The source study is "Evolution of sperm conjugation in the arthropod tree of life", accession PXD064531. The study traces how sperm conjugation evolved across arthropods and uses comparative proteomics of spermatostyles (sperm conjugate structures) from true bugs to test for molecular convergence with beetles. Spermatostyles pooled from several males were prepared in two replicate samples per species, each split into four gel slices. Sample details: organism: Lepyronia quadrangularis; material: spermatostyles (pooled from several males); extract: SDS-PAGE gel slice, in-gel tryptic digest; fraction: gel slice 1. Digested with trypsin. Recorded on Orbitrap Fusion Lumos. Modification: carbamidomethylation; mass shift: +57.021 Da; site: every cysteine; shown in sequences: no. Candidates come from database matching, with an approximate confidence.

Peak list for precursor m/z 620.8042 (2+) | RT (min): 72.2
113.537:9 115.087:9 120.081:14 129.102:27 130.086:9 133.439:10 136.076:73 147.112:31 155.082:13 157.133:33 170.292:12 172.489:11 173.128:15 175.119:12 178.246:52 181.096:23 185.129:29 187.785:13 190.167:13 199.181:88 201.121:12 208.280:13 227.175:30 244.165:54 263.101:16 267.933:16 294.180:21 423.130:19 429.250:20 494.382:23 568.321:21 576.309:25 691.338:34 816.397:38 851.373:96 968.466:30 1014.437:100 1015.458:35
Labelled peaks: imm. F (120.081); y1-H2O (129.102); y1-NH3 (130.086); imm. Y (136.076); y1 (147.112); a2 (199.181); b2 (227.175); y2 (244.165); int(DF) (263.101); int(CDF) (423.130); y4 (429.250); y5 (576.309); y6 (691.338); y7 (851.373); y8 (1014.437)
Top hit: LLYCDFANPK
Confidence in the match: very high
Modified residues: only the fixed ones
Molecular formula: C57H85N13O16S
Calculated mass: 1239.5958 Da
Error: -1.6 ppm
Backbone bonds with an ion: 7 of 9
From protein: AAA+ ATPase domain-containing protein (g.36594, A0A1B6F584)
Observed mass: 1239.594 Da